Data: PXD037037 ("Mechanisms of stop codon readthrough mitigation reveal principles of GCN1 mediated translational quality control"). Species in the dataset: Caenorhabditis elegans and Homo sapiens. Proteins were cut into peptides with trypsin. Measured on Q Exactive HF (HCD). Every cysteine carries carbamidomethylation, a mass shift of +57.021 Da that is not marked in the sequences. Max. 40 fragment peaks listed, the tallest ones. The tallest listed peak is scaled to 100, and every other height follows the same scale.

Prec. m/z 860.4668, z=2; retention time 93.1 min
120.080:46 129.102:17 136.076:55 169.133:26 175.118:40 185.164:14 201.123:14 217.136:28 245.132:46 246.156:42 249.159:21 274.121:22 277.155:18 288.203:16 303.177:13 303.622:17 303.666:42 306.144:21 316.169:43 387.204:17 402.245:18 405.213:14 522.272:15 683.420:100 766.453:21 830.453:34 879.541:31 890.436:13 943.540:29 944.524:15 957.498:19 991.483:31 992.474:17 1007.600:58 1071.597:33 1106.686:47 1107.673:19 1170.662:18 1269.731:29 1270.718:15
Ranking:
- LMAAYVQLM(ox)PALVQR - secure, 99%
Mods: oxidation on M9
Theoretical neutral mass: 1718.9212 Da
Precursor mass error: -1.2 ppm
Organism: Homo sapiens
Neutral mass: 1718.919 Da
Marked peaks:
y6	683.420
y9-CH4SO	1007.600
imm. Y	136.076
b2	245.132
b3	316.169
y1	175.118
y7	830.453
y9	1071.597
y8-CH4SO	879.541
y8	943.540
y11-CH4SO	1269.731
a2	217.136
int. MAA	274.121
y7-CH4SO	766.453
int. AAY	306.144
y3	402.245
y10	1170.662
b4	387.204
int. AAYV	405.213
y2	303.177